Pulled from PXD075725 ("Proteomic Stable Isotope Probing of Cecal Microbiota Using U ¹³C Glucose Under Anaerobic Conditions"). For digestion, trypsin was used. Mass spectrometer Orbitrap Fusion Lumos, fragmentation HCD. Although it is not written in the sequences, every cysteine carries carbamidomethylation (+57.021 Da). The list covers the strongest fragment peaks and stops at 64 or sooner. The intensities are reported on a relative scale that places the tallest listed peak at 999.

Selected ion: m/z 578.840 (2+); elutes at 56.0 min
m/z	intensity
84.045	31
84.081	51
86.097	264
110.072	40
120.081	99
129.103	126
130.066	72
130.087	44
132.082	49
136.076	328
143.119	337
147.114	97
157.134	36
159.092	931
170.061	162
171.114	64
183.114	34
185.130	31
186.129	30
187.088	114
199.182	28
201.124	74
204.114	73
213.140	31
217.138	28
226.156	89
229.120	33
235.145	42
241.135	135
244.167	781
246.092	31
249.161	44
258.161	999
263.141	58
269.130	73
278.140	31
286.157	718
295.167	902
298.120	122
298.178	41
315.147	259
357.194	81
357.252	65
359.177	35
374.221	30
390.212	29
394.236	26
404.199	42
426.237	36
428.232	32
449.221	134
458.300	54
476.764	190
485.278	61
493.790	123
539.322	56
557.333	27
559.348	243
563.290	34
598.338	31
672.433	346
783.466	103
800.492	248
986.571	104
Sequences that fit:
#1 GLWQITTIPK, secure, 99%
Formula: C55H89N13O14 | Calculated mass: 1155.6652 Da | Observed mass: 1155.665 Da | Residues whose order the peaks leave open: G1-L2
Fragment assignments: 147.114 -> y1 | 244.167 -> y2 | 357.252 -> y3 | 458.300 -> y4 | 559.348 -> y5 | 672.433 -> y6 | 800.492 -> y7 | 986.571 -> y8 | 493.790 -> y8²⁺ | 171.114 -> b2 | 357.194 -> b3 | 598.338 -> b5 | 129.103 -> y1-H2O | 130.087 -> y1-NH3 | 226.156 -> y2-H2O | 783.466 -> y7-NH3 | 485.278 -> y8-NH3²⁺ | 143.119 -> a2 | 315.147 -> internal WQ | 428.232 -> internal LWQ | 84.045 -> Q-NH3 immonium | 84.081 -> K-NH3 immonium | 86.097 -> L/I immonium | 159.092 -> W immonium